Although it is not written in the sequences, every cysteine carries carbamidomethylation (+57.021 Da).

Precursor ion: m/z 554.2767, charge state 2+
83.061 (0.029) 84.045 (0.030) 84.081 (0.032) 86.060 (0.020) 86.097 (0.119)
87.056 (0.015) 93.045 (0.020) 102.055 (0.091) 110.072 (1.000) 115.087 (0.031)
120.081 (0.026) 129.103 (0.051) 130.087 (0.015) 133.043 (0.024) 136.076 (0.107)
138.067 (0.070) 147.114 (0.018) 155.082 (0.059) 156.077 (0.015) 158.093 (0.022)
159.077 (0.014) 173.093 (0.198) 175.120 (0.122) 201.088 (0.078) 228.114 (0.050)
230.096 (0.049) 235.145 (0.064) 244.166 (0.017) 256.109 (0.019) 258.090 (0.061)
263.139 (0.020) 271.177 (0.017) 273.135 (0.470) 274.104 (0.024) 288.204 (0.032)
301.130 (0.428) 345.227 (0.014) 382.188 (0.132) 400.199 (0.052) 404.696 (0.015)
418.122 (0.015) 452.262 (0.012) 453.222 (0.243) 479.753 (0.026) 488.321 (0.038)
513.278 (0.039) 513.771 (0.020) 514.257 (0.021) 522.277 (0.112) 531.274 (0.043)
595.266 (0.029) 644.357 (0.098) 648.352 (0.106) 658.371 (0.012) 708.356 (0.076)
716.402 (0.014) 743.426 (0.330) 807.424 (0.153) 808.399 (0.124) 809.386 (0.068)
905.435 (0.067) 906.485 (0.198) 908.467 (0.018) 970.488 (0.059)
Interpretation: HYVICM(ox)LR
Certainty: near certain
Other possibilities: nothing close
Mods: oxidation on M6
Formula: C48H78N14O12S2
Calculated monoisotopic mass: 1106.5365 Da
Precursor error: +2.1 ppm
Backbone bonds with an ion: 6 of 7
From protein: Uncharacterized protein (PSPTO_0167, Q88B52)
Protein positions: 114-121
Order taken from the database: C5-M6
Fragment ions: y1 +R at 175.120; y2 +L at 288.204; y4 +CM(ox) at 595.266; y5 +I at 708.356; y6 +V at 807.424; y7 +Y at 970.488; b2 +HY at 301.130; b3 +V at 400.199; y1-17 at 158.093; y2-17 at 271.177; y4-64 at 531.274; y5-64 at 644.357; y6-64 at 743.426; y7-64 at 906.485; b3-18 at 382.188; a2 at 273.135; p-64(2+) at 522.277; internal YV-28 at 235.145; internal YV at 263.139; imm L/I at 86.097; imm H at 110.072; imm C(cam) at 133.043; imm Y at 136.076

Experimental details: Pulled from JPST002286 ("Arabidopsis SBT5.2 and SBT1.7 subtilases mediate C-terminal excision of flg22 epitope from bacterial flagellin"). Protein cleavage by trypsin. MS/MS on Q Exactive, fragmentation by HCD.